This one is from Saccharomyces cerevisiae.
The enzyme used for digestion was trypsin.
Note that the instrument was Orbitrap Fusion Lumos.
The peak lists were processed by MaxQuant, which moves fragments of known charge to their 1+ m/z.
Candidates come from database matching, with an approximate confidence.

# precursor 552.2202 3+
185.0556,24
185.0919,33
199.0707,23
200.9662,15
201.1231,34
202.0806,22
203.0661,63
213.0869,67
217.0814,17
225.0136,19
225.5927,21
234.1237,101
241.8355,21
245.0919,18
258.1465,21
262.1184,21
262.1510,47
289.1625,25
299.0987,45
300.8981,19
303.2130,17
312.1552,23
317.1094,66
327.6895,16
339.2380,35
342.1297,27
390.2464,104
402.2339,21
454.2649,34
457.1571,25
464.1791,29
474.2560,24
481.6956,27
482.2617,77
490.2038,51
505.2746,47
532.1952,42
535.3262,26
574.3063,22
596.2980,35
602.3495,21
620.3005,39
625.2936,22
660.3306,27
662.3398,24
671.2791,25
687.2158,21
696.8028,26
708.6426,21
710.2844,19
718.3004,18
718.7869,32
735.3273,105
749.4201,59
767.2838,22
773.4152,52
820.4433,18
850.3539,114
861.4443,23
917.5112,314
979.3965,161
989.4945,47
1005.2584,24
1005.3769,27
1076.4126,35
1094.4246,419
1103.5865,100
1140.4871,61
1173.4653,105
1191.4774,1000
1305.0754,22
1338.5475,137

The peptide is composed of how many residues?
A total of 14 residues.

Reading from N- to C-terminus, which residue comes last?
Lysine, symbol K.

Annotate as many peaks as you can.
303.2130: y2 | 390.2464: y3 | 505.2746: y4 | 620.3005: y5 | 735.3273: y6 | 850.3539: y7 | 979.3965: y8 | 490.2038: y8^2 | 1094.4246: y9 | 1191.4774: y10 | 1338.5475: y11 | 203.0661: b2 | 317.1094: b3 | 464.1791: b4 | 718.3004: y6-17 | 1076.4126: y9-18 | 1173.4653: y10-18 | 185.0556: b2-18 | 299.0987: b3-18 | 185.0919: int(PD-28) | 202.0806: int(SN) | 213.0869: int(PD) | 234.1237: int(NF-28) | 262.1184: int(NF) | 342.1297: int(PDE) | 457.1571: int(PDED) | 687.2158: int(PDEDDD)

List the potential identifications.
1. DSNFPDEDDDDSRK - very strong

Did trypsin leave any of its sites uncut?
1 missed, following R13.

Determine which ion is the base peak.
Ion: y10. m/z: 1191.4774. Corresponds to the last 10 residues (PDEDDDDSRK), charge 1+.